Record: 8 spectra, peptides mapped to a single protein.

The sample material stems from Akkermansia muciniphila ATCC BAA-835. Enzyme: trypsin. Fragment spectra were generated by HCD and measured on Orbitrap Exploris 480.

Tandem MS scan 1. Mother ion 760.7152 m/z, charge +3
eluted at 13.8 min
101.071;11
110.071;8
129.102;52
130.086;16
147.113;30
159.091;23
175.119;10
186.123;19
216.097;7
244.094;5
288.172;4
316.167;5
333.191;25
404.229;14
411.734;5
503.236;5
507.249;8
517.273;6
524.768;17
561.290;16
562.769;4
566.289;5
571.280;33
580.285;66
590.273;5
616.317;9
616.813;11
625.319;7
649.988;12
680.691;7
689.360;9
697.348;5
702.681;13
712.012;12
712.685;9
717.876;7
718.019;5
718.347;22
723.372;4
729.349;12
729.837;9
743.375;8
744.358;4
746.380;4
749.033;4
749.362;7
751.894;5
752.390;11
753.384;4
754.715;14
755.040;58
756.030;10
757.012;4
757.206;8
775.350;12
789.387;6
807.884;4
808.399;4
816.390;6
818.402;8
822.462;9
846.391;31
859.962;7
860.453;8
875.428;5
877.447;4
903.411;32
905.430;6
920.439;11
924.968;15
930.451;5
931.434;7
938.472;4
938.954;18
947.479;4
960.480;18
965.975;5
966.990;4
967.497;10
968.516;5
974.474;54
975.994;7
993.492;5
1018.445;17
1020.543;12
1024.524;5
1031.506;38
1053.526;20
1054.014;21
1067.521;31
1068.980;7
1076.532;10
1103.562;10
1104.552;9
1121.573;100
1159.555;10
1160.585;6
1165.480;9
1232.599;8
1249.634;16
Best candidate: RNTMSQGAGKQPSDRYVAWK
Reliability: very high
Fragment matches: [(147.11, "y1"), (333.19, "y2"), (404.23, "y3"), (822.46, "y6"), (411.73, "y6²⁺"), (1024.52, "y8"), (1121.57, "y9"), (561.29, "y9²⁺"), (1249.63, "y10"), (625.32, "y10²⁺"), (689.36, "y11²⁺"), (717.88, "y12²⁺"), (503.24, "b4"), (590.27, "b5"), (775.35, "b7"), (846.39, "b8"), (903.41, "b9"), (1031.51, "b10"), (1159.56, "b11"), (580.29, "b11²⁺"), (729.84, "b14²⁺"), (807.88, "b15²⁺"), (938.95, "b17²⁺"), (974.47, "b18²⁺"), (1067.52, "b19²⁺"), (129.10, "y1-H2O"), (130.09, "y1-NH3"), (316.17, "y2-NH3"), (1103.56, "y9-H2O"), (1104.55, "y9-NH3"), (1232.60, "y10-NH3"), (616.32, "y10-H2O²⁺"), (616.81, "y10-NH3²⁺"), (1054.01, "y19-NH3²⁺"), (507.25, "b10-H2O²⁺"), (571.28, "b11-H2O²⁺"), (930.45, "b17-NH3²⁺"), (965.98, "b18-NH3²⁺"), (754.72, "precursor-H2O³⁺"), (755.04, "precursor-NH3³⁺"), (186.12, "GK internal"), (216.10, "NT internal"), (718.35, "PSDRYV internal"), (101.07, "Imm-Q"), (159.09, "Imm-W")]

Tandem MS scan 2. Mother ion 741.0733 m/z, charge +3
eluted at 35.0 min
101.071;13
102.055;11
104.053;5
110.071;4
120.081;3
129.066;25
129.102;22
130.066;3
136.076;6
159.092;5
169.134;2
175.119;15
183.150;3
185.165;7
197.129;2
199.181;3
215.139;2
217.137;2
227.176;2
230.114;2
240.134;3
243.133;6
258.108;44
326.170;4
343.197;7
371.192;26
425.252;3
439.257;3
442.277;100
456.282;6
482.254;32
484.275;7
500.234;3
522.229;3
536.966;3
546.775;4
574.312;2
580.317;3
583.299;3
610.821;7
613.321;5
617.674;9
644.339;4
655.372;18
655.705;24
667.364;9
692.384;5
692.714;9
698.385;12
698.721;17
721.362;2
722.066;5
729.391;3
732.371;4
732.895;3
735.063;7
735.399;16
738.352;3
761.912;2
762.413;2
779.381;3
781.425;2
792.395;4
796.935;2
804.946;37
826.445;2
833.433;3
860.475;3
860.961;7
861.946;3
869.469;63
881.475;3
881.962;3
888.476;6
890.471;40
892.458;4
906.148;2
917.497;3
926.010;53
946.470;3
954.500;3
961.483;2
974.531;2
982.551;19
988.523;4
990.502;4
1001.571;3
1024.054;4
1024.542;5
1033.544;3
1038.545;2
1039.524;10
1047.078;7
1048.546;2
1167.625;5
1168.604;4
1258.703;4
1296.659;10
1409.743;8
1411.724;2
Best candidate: GAELLEKFLKEYRSDPVAR
Reliability: very high
Fragment matches: [(175.12, "y1"), (442.28, "y4"), (644.34, "y6"), (482.25, "y8²⁺"), (546.78, "y9²⁺"), (610.82, "y10²⁺"), (667.36, "y11²⁺"), (804.95, "y13²⁺"), (869.47, "y14²⁺"), (926.01, "y15²⁺"), (982.55, "y16²⁺"), (655.37, "y16³⁺"), (1047.08, "y17²⁺"), (698.39, "y17³⁺"), (722.07, "y18³⁺"), (129.07, "b2"), (258.11, "b3"), (371.19, "b4"), (484.28, "b5"), (613.32, "b6"), (888.48, "b8"), (1001.57, "b9"), (1258.70, "b11"), (890.47, "b15²⁺"), (988.52, "b17²⁺"), (1024.05, "b18²⁺"), (425.25, "y4-NH3"), (946.47, "y8-NH3"), (860.96, "y14-NH3²⁺"), (917.50, "y15-NH3²⁺"), (881.96, "b15-NH3²⁺"), (101.07, "a2"), (230.11, "a3"), (343.20, "a4"), (456.28, "a5"), (735.06, "precursor-H2O³⁺"), (735.40, "precursor-NH3³⁺"), (169.13, "PV-CO internal"), (197.13, "PV internal"), (199.18, "LL-CO internal"), (215.14, "EL-CO internal"), (227.18, "LL internal"), (243.13, "EL internal"), (522.23, "YRSD internal"), (102.06, "Imm-E"), (120.08, "Imm-F"), (136.08, "Imm-Y"), (655.71, "y16³⁺ 13C"), (698.72, "y17³⁺ 13C")]

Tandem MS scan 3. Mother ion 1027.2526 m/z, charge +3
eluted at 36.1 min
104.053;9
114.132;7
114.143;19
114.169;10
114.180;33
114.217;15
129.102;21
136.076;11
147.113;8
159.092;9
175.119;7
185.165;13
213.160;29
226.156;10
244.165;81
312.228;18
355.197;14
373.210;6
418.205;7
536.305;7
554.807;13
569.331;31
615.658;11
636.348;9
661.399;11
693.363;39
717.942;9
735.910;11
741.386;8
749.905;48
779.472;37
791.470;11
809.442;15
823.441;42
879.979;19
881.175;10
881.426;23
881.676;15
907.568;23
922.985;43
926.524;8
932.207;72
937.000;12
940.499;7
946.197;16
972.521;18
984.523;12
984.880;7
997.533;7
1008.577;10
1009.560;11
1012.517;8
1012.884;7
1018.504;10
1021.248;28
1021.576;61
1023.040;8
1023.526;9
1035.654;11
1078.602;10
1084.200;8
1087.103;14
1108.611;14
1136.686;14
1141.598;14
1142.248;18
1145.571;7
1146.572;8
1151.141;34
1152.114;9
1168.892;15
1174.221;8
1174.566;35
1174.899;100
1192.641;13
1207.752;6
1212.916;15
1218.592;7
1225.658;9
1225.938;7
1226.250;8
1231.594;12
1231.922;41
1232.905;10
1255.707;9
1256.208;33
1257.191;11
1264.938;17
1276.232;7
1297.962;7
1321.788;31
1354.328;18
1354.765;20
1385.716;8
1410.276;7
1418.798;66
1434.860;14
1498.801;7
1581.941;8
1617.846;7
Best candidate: LGDKRPAAEAVYNLFINATKKPLPVEPK
Reliability: very high
Fragment matches: [(147.11, "y1"), (244.17, "y2"), (373.21, "y3"), (569.33, "y5"), (779.47, "y7"), (907.57, "y8"), (1035.65, "y9"), (1136.69, "y10"), (1207.75, "y11"), (1321.79, "y12"), (661.40, "y12²⁺"), (1434.86, "y13"), (717.94, "y13²⁺"), (1581.94, "y14"), (791.47, "y14²⁺"), (1255.71, "y23²⁺"), (932.21, "y25³⁺"), (1009.56, "b10"), (1108.61, "b11"), (554.81, "b11²⁺"), (636.35, "b12²⁺"), (1385.72, "b13"), (693.36, "b13²⁺"), (1498.80, "b14"), (749.91, "b14²⁺"), (823.44, "b15²⁺"), (879.98, "b16²⁺"), (937.00, "b17²⁺"), (972.52, "b18²⁺"), (1023.04, "b19²⁺"), (1087.10, "b20²⁺"), (1151.14, "b21²⁺"), (1256.21, "b23²⁺"), (1418.80, "b26²⁺"), (129.10, "y1-H2O"), (226.16, "y2-H2O"), (355.20, "y3-H2O"), (741.39, "b14-NH3²⁺"), (1410.28, "b26-NH3²⁺"), (1021.25, "precursor-H2O³⁺"), (1021.58, "precursor-NH3³⁺"), (536.31, "PLPVE internal"), (136.08, "Imm-Y")]

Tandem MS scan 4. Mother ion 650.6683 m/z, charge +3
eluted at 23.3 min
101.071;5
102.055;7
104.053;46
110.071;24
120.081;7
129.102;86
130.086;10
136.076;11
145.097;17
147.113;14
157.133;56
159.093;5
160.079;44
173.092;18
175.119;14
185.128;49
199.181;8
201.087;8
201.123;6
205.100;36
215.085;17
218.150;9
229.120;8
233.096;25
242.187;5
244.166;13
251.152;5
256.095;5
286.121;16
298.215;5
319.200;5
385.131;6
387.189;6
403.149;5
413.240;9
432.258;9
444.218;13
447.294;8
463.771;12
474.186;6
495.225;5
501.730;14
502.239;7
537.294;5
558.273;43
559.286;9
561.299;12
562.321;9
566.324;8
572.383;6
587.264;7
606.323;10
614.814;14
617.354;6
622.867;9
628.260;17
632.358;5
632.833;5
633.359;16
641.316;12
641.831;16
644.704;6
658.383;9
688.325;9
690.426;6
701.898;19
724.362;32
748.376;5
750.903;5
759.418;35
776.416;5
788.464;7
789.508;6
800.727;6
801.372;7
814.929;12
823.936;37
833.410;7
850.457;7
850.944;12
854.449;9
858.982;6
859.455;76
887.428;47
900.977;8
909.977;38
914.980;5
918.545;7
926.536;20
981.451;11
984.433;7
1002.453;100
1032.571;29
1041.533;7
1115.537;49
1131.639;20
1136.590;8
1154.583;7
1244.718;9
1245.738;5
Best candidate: MTAEDSALVNEVKDKTAK
Reliability: very high
Fragment matches: [(147.11, "y1"), (218.15, "y2"), (319.20, "y3"), (447.29, "y4"), (562.32, "y5"), (1032.57, "y9"), (1131.64, "y10"), (566.32, "y10²⁺"), (1244.72, "y11"), (622.87, "y11²⁺"), (658.38, "y12²⁺"), (701.90, "y13²⁺"), (759.42, "y14²⁺"), (823.94, "y15²⁺"), (859.46, "y16²⁺"), (909.98, "y17²⁺"), (233.10, "b2"), (129.10, "y1-H2O"), (130.09, "y1-NH3"), (201.12, "y2-NH3"), (750.90, "y14-NH3²⁺"), (814.93, "y15-H2O²⁺"), (850.46, "y16-H2O²⁺"), (850.94, "y16-NH3²⁺"), (900.98, "y17-H2O²⁺"), (215.09, "b2-H2O"), (286.12, "b3-H2O"), (205.10, "a2"), (387.19, "DSAL internal"), (403.15, "AEDS internal"), (102.06, "Imm-E"), (104.05, "Imm-M")]

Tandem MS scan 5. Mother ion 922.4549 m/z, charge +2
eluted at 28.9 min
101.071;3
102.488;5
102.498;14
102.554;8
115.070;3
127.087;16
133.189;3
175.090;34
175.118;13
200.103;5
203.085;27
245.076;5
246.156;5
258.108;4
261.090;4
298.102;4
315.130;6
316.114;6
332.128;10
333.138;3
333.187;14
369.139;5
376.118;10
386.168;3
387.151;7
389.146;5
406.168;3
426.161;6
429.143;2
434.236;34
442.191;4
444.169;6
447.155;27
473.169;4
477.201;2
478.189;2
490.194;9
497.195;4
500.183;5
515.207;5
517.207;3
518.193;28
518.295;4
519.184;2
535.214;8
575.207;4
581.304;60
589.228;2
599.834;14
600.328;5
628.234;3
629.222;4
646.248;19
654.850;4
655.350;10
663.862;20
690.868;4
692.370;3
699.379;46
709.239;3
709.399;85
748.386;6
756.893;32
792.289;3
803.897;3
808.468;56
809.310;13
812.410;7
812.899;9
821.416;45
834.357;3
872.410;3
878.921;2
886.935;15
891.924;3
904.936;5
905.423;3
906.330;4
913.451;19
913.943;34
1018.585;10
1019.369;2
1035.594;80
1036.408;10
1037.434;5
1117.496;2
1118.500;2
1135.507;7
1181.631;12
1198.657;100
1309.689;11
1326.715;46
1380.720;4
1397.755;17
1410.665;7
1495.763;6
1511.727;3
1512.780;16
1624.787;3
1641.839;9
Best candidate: AMEDAQYNLVKFTSAR
Reliability: very high
Fragment matches: [(175.12, "y1"), (246.16, "y2"), (333.19, "y3"), (434.24, "y4"), (581.30, "y5"), (709.40, "y6"), (808.47, "y7"), (1035.59, "y9"), (518.30, "y9²⁺"), (1198.66, "y10"), (599.83, "y10²⁺"), (1326.72, "y11"), (663.86, "y11²⁺"), (1397.76, "y12"), (699.38, "y12²⁺"), (1512.78, "y13"), (756.89, "y13²⁺"), (821.42, "y14²⁺"), (886.94, "y15²⁺"), (203.09, "b2"), (332.13, "b3"), (447.16, "b4"), (518.19, "b5"), (646.25, "b6"), (809.31, "b7"), (1135.51, "b10"), (1410.67, "b12"), (1511.73, "b13"), (692.37, "y6-NH3"), (1181.63, "y10-NH3"), (1309.69, "y11-NH3"), (654.85, "y11-H2O²⁺"), (655.35, "y11-NH3²⁺"), (1380.72, "y12-NH3"), (690.87, "y12-NH3²⁺"), (1495.76, "y13-NH3"), (748.39, "y13-NH3²⁺"), (1624.79, "y14-NH3"), (812.41, "y14-H2O²⁺"), (812.90, "y14-NH3²⁺"), (429.14, "b4-H2O"), (500.18, "b5-H2O"), (628.23, "b6-H2O"), (629.22, "b6-NH3"), (792.29, "b7-NH3"), (906.33, "b8-NH3"), (1117.50, "b10-H2O"), (175.09, "a2"), (490.19, "a5"), (913.45, "precursor-H2O²⁺"), (913.94, "precursor-NH3²⁺"), (200.10, "AQ internal"), (245.08, "ED internal"), (261.09, "ME internal"), (298.10, "EDA-H2O internal"), (315.13, "DAQ internal"), (316.11, "EDA internal"), (376.12, "MED internal"), (444.17, "EDAQ internal"), (101.07, "Imm-Q"), (1118.50, "b10-H2O 13C")]

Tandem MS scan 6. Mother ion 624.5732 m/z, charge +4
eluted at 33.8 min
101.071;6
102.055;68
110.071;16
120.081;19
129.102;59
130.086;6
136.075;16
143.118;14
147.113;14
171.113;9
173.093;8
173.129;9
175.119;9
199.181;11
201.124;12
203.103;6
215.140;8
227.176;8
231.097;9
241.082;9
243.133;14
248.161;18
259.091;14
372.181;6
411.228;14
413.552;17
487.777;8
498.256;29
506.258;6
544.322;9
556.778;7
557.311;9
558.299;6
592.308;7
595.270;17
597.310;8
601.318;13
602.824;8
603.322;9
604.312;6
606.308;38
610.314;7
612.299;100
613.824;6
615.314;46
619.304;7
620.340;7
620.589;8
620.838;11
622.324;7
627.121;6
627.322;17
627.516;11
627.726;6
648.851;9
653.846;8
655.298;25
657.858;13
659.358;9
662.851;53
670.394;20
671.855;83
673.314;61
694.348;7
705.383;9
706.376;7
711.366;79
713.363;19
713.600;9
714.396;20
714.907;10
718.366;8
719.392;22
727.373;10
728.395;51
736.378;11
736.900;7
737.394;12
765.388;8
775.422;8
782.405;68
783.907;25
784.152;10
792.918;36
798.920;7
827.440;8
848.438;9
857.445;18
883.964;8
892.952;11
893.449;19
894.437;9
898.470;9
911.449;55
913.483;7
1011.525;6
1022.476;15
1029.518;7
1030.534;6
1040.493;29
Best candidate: EGKKDDPKMTVLLEEAVNSYTK
Reliability: very high
Fragment matches: [(147.11, "y1"), (248.16, "y2"), (411.23, "y3"), (498.26, "y4"), (612.30, "y5"), (711.37, "y6"), (782.41, "y7"), (911.45, "y8"), (1040.49, "y9"), (592.31, "y21⁴⁺"), (673.31, "b6"), (898.47, "b8"), (615.31, "b11²⁺"), (671.86, "b12²⁺"), (728.40, "b13²⁺"), (792.92, "b14²⁺"), (857.45, "b15²⁺"), (892.95, "b16²⁺"), (129.10, "y1-H2O"), (130.09, "y1-NH3"), (595.27, "y5-NH3"), (694.35, "y6-NH3"), (1022.48, "y9-H2O"), (655.30, "b6-H2O"), (556.78, "b10-H2O²⁺"), (606.31, "b11-H2O²⁺"), (662.85, "b12-H2O²⁺"), (719.39, "b13-H2O²⁺"), (783.91, "b14-H2O²⁺"), (848.44, "b15-H2O²⁺"), (883.96, "b16-H2O²⁺"), (102.06, "a1"), (143.12, "AV-CO internal"), (171.11, "AV internal"), (173.13, "TV-CO internal"), (199.18, "LL-CO internal"), (201.12, "TV internal"), (215.14, "LE-CO internal"), (227.18, "LL internal"), (231.10, "EE-CO internal"), (241.08, "EE-H2O internal"), (243.13, "LE internal"), (259.09, "EE internal"), (557.31, "PKMTV internal"), (670.39, "PKMTVL internal"), (136.08, "Imm-Y"), (893.45, "b16²⁺ 13C")]

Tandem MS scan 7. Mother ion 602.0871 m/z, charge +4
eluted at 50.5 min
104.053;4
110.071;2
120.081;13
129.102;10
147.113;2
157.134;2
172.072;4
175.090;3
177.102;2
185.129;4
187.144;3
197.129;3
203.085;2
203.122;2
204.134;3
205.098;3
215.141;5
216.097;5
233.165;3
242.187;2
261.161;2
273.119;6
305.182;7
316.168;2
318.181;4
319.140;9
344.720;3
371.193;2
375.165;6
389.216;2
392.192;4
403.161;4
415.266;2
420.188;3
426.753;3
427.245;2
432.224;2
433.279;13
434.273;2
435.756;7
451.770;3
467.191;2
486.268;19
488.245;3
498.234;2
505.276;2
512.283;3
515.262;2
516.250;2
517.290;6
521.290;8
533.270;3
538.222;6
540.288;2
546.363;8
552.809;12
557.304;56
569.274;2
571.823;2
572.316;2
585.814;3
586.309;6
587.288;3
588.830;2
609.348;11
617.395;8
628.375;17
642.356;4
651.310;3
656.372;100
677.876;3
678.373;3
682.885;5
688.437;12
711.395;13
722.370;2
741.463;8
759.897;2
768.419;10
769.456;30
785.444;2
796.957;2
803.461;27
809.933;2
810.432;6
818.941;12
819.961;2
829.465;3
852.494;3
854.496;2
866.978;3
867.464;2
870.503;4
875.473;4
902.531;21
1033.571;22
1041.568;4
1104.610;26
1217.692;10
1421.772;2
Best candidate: RITDAVITNGFLAMVDAAIKTGK
Reliability: very high
Fragment matches: [(147.11, "y1"), (204.13, "y2"), (305.18, "y3"), (433.28, "y4"), (546.36, "y5"), (617.40, "y6"), (688.44, "y7"), (344.72, "y7²⁺"), (803.46, "y8"), (902.53, "y9"), (451.77, "y9²⁺"), (1033.57, "y10"), (517.29, "y10²⁺"), (1104.61, "y11"), (552.81, "y11²⁺"), (1217.69, "y12"), (609.35, "y12²⁺"), (682.89, "y13²⁺"), (1421.77, "y14"), (711.40, "y14²⁺"), (768.42, "y15²⁺"), (818.94, "y16²⁺"), (875.47, "y17²⁺"), (486.27, "b4"), (557.30, "b5"), (656.37, "b6"), (769.46, "b7"), (870.50, "b8"), (435.76, "b8²⁺"), (1041.57, "b10"), (521.29, "b10²⁺"), (129.10, "y1-H2O"), (415.27, "y4-H2O"), (785.44, "y8-H2O"), (759.90, "y15-NH3²⁺"), (809.93, "y16-H2O²⁺"), (810.43, "y16-NH3²⁺"), (866.98, "y17-NH3²⁺"), (852.49, "b8-H2O"), (426.75, "b8-H2O²⁺"), (427.25, "b8-NH3²⁺"), (512.28, "b10-H2O²⁺"), (585.81, "b11-H2O²⁺"), (586.31, "b11-NH3²⁺"), (642.36, "b12-H2O²⁺"), (677.88, "b13-H2O²⁺"), (678.37, "b13-NH3²⁺"), (628.38, "a6"), (741.46, "a7"), (157.13, "LA-CO internal"), (172.07, "NG internal"), (175.09, "AM-CO internal"), (177.10, "GF-CO internal"), (185.13, "LA internal"), (187.14, "IT-CO internal"), (197.13, "IT-H2O internal"), (203.09, "AM internal"), (205.10, "GF internal"), (215.14, "IT internal"), (216.10, "TN internal"), (233.17, "FL-CO internal"), (242.19, "IK internal"), (261.16, "FL internal"), (273.12, "TNG internal"), (316.17, "LAM internal"), (318.18, "GFL internal"), (319.14, "NGF internal"), (371.19, "DAAI internal"), (389.22, "GFLA internal"), (420.19, "TNGF internal"), (432.22, "NGFL internal"), (104.05, "Imm-M"), (120.08, "Imm-F")]

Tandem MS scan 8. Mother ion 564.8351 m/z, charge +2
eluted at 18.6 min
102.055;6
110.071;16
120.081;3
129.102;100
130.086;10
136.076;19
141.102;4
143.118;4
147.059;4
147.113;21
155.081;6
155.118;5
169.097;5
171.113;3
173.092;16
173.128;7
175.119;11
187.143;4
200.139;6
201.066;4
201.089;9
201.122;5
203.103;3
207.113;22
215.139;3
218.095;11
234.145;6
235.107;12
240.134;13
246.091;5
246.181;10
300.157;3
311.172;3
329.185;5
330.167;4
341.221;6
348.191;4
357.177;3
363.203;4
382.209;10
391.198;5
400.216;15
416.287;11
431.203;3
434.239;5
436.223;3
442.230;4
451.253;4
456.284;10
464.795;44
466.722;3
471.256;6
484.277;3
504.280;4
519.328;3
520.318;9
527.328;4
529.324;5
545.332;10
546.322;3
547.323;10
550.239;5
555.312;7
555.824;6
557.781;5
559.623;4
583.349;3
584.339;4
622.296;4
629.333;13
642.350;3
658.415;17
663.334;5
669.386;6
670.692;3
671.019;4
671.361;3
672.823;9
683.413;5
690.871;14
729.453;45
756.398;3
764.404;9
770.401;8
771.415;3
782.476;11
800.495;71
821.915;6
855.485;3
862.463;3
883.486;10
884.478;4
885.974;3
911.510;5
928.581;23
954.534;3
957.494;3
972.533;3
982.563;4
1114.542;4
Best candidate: AEKAALEGLVK
Reliability: very high
Fragment matches: [(147.11, "y1"), (246.18, "y2"), (416.29, "y4"), (545.33, "y5"), (658.42, "y6"), (729.45, "y7"), (800.50, "y8"), (928.58, "y9"), (464.80, "y9²⁺"), (529.32, "y10²⁺"), (201.09, "b2"), (329.19, "b3"), (400.22, "b4"), (471.26, "b5"), (584.34, "b6"), (770.40, "b8"), (883.49, "b9"), (982.56, "b10"), (129.10, "y1-H2O"), (130.09, "y1-NH3"), (527.33, "y5-H2O"), (782.48, "y8-H2O"), (456.28, "y9-NH3²⁺"), (520.32, "y10-H2O²⁺"), (311.17, "b3-H2O"), (382.21, "b4-H2O"), (348.19, "b7-H2O²⁺"), (173.09, "a2"), (555.82, "precursor-H2O²⁺"), (143.12, "GL-CO internal"), (171.11, "GL internal"), (200.14, "KA internal"), (300.16, "LEG internal"), (102.06, "Imm-E")]

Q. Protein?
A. Tetratricopeptide TPR_2 repeat protein (Amuc_0544, B2UP12).

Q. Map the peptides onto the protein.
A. GAELLEKFLKEYRSDPVAR (134-152), RITDAVITNGFLAMVDAAIKTGK (194-216), LGDKRPAAEAVYNLFINATKKPLPVEPK (609-636), EGKKDDPKMTVLLEEAVNSYTK (701-722), AEKAALEGLVK (786-796), AMEDAQYNLVKFTSAR (905-920), RNTMSQGAGKQPSDRYVAWK (995-1014), MTAEDSALVNEVKDKTAK (1032-1049).

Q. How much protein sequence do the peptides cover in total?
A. 15% (157 of 1077 residues).